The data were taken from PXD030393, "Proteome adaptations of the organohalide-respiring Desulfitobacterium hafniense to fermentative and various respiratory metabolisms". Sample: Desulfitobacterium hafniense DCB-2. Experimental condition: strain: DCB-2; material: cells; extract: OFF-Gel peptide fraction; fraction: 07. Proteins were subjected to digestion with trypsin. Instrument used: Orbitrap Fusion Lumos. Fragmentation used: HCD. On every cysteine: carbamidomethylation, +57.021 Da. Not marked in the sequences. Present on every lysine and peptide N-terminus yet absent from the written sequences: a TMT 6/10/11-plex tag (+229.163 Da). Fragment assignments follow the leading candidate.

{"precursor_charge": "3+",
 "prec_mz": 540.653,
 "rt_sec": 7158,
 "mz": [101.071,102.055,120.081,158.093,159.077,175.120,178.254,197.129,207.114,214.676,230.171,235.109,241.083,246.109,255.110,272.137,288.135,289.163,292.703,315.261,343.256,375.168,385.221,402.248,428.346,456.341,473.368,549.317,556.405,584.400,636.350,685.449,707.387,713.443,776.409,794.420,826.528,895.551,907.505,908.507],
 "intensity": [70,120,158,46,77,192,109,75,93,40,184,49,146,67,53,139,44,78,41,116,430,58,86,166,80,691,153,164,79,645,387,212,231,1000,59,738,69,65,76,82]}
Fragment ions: 175.120 -> y1, 289.163 -> y2, 402.248 -> y3, 549.317 -> y4, 636.350 -> y5, 707.387 -> y6, 794.420 -> y7, 907.505 -> y8, 343.256 -> b1, 456.341 -> b2, 584.400 -> b3, 713.443 -> b4, 826.528 -> b5, 158.093 -> y1-17, 272.137 -> y2-17, 385.221 -> y3-17, 776.409 -> y7-18, 895.551 -> b6-18, 315.261 -> a1, 428.346 -> a2, 556.405 -> a3, 685.449 -> a4, 159.077 -> internal-SA, 207.114 -> internal-SF-28, 235.109 -> internal-SF, 246.109 -> internal-SAS, 101.071 -> immonium Q, 102.055 -> immonium E, 120.081 -> immonium F, 230.171 -> tag ion, 908.507 -> y8 iso1
Interpretation: LIQEISASFLNR (prob. 0.99)
Modifications: only the fixed ones; Elemental formula: C70[13C]4H123N18[15N]O21; Calculated monoisotopic mass: 1618.9245 Da; Share of listed intensity explained: 90%; Cleavages seen: 11 of 11; Protein: lipoate--protein ligase (Dhaf_2894, B8FYJ4); Species: Desulfitobacterium hafniense; Termini: one end was not made by the enzyme; Residues the ladder does not order: none